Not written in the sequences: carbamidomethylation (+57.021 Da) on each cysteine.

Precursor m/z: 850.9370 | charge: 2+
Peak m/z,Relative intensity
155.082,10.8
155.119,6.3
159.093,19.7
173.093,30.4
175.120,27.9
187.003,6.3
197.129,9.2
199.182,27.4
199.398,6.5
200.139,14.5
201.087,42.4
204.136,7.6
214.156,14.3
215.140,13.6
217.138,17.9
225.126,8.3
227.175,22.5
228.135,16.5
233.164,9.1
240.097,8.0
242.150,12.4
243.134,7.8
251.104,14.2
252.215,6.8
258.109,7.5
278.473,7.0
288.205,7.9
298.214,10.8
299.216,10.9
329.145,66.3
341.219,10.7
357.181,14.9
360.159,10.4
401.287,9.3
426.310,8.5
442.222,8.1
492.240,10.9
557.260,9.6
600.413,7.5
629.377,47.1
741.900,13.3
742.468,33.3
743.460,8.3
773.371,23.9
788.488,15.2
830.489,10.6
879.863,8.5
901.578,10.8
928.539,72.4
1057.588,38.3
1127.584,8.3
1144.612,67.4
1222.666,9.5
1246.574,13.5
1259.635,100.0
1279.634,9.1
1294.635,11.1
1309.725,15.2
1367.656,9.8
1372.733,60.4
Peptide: AEQLDSEWINNILR - near certain, 99%
Chemical formula: C74H117N21O25; Share of listed intensity explained: 71%; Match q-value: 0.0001; Neutral mass: 1699.859 Da; Residues whose order the peaks leave open: A1-E2
Assigned peaks: 159.093 (immonium W), 173.093 (a2), 175.120 (y1), 199.182 (int(IL-CO)), 200.139 (int(IN-CO)), 201.087 (b2), 214.156 (int(QL-CO)), 227.175 (int(IL)), 228.135 (int(IN)), 240.097 (int(EQ-H2O)), 242.150 (int(QL)), 258.109 (int(EQ)), 288.205 (y2), 329.145 (b3), 341.219 (int(NIL)), 357.181 (int(QLD)), 401.287 (y3), 442.222 (b4), 557.260 (b5), 629.377 (y5), 741.900 (y12-H2O²⁺), 742.468 (y6), 928.539 (y7), 1057.588 (y8), 1127.584 (y9-NH3), 1144.612 (y9), 1259.635 (y10), 1372.733 (y11)

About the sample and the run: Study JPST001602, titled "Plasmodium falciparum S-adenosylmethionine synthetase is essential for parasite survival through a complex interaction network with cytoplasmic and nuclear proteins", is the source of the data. Protease: trypsin. Peptides were fragmented with HCD.